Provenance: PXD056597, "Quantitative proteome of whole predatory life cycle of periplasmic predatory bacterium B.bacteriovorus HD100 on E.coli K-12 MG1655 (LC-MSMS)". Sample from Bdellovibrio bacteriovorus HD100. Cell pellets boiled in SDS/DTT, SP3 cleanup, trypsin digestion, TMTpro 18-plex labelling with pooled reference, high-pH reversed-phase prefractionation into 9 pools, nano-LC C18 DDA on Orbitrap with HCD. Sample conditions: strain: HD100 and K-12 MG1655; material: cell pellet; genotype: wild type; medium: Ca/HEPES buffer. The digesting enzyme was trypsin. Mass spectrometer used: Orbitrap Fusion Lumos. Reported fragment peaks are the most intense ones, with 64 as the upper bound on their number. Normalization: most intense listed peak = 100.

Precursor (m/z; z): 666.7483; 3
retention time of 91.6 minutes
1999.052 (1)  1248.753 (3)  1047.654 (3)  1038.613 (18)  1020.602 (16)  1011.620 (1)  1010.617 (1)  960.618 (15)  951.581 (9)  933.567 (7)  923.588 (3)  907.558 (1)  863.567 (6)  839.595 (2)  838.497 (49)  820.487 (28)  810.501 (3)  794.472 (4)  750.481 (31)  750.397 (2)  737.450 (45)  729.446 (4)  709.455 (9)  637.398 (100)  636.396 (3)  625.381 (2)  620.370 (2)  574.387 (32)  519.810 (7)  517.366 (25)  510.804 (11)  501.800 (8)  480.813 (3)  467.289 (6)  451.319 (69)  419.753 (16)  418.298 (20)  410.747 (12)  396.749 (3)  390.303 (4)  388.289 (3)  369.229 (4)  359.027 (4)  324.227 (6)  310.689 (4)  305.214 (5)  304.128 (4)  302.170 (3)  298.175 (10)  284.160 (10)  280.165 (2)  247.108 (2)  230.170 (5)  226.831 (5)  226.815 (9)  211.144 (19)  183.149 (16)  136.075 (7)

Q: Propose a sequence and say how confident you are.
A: (tmtpro)-LVGYTISPLLWK(tmtpro)
How sure: 99%
Next best: none

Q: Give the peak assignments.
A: {"imm Y": 136.08, "int. PL-CO": 183.15, "int. PL": 211.14, "int. ISP-H2O": 280.17, "int. TIS-H2O": 284.16, "int. ISP": 298.18, "int. TIS": 302.17, "whole tag": 305.21, "y2-NH3^2": 310.69, "int. PLL": 324.23, "a1": 390.30, "b1": 418.30, "y1": 451.32, "y5^2": 480.81, "b2": 517.37, "b3": 574.39, "y2-NH3": 620.37, "y2": 637.40, "a4": 709.46, "b4": 737.45, "y3": 750.48, "a5": 810.50, "b5-H2O": 820.49, "b5": 838.50, "y4": 863.57, "a6": 923.59, "b6-H2O": 933.57, "b6": 951.58, "y5": 960.62, "a7": 1010.62, "a7 isotope": 1011.62, "b7-H2O": 1020.60, "b7": 1038.61, "y6": 1047.65, "b9": 1248.75}